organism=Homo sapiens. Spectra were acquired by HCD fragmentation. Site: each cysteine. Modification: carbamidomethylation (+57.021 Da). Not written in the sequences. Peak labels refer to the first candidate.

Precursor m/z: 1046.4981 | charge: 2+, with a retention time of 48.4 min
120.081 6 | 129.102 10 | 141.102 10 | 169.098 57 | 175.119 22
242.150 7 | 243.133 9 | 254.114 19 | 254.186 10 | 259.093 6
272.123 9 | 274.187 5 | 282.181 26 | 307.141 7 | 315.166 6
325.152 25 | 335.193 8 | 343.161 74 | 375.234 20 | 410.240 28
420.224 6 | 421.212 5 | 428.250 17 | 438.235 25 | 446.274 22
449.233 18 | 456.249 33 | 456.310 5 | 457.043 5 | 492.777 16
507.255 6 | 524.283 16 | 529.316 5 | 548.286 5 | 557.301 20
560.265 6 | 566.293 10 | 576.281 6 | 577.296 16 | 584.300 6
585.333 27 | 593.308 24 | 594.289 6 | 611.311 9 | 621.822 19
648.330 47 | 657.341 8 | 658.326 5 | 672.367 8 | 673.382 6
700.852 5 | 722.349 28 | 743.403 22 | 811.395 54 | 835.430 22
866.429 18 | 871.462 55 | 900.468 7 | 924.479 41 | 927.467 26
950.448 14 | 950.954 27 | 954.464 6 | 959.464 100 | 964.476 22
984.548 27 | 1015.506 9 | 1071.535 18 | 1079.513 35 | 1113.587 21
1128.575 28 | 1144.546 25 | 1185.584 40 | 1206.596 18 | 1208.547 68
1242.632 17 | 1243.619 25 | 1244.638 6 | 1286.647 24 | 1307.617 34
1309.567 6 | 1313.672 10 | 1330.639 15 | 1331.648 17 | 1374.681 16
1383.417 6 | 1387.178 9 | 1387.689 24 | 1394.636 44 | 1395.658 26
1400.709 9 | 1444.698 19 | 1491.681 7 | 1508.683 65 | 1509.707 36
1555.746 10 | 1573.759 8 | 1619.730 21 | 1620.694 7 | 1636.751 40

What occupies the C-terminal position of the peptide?
The residue is arginine (R).

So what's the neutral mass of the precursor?
2090.982 Da, where the mass equals 2 times (m/z − 1.00728).

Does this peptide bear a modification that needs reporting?
Yes. The peptide carries the following: oxidation on M15.

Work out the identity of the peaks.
{"y1": 175.119, "y2": 274.187, "y3": 375.234, "y4": 446.274, "y5": 593.308, "y6": 722.349, "y7": 835.430, "y8": 964.476, "y9": 1079.513, "y10": 1208.547, "y11": 1307.617, "y12": 1394.636, "y13": 1508.683, "y14": 1636.751, "y17^2": 959.464, "b3": 272.123, "b4": 343.161, "b5": 456.249, "b6": 584.300, "y5-NH3": 576.281, "y9-CH4SO": 1015.506, "y10-CH4SO": 1144.546, "y11-CH4SO": 1243.619, "y13-CH4SO": 1444.698, "y14-NH3": 1619.730, "y17-CH4SO^2": 927.467, "y17-NH3^2": 950.954, "b3-H2O": 254.114, "b4-H2O": 325.152, "b5-H2O": 438.235, "b6-H2O": 566.293, "b9-H2O": 866.429, "a4": 315.166, "a5": 428.250, "internal PA-CO": 141.102, "internal PA": 169.098, "internal IQ": 242.150, "internal EL": 243.133, "internal PAI": 282.181, "internal PAIQ": 410.240, "internal PAIQN": 524.283, "internal PAIQNS": 611.311}

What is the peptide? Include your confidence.
SSPAIQNSVEDELEM[+15.9949]ATVR
Match confidence: 0.99

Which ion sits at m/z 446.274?
Peak m/z 446.274 -> y4: the last 4 residues (ATVR), charge 1+.